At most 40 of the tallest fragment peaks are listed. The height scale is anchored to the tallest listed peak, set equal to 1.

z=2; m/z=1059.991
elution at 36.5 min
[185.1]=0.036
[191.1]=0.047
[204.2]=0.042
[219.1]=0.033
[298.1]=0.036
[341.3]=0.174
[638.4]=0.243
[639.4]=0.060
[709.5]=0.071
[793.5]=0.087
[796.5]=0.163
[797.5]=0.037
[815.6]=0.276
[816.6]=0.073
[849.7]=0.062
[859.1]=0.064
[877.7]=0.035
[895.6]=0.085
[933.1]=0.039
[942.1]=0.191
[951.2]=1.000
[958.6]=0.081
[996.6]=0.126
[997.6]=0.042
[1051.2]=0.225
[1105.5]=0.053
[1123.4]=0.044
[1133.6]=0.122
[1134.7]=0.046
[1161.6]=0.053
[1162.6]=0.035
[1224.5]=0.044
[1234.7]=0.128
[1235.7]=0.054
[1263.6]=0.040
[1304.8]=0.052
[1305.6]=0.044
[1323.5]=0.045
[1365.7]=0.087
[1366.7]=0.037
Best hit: SMPSMGYMTHTVSAPSLHGK
Estimated probability: 0.99
Mods: none | Elemental formula: C90H143N25O28S3 | Theoretical neutral mass: 2117.9697 Da | Protein's organism: Mus musculus
Peak labels: 191.1 a2; 204.2 y2; 219.1 b2; 298.1 b3-H2O; 341.3 y3; 638.4 y6; 639.4 y6 M+1; 709.5 y7; 793.5 y15++; 796.5 y8; 797.5 y8 M+1; 859.1 y16++; 895.6 y9; 942.1 y18-H2O++; 951.2 y18++; 958.6 b18++; 996.6 y10; 997.6 y10 M+1; 1051.2 parent-H2O++; 1105.5 b10-H2O; 1123.4 b10; 1133.6 y11; 1134.7 y11 M+1; 1224.5 b11; 1234.7 y12; 1235.7 y12 M+1; 1323.5 b12; 1365.7 y13; 1366.7 y13 M+1

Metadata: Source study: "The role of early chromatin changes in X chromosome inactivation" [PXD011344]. The sample under study is from Mus musculus. Recorded for this sample: strain: TX1072 female embryonic stem cell line or derived clone; material: embryonic stem cell nuclear extract; extract: anti-FLAG immunoprecipitation, on-bead digest. The proteins were cleaved with trypsin. Acquisition details: instrument Orbitrap Fusion, fragmentation HCD. Fragments were measured at unit resolution, so match them within 0.5 m/z.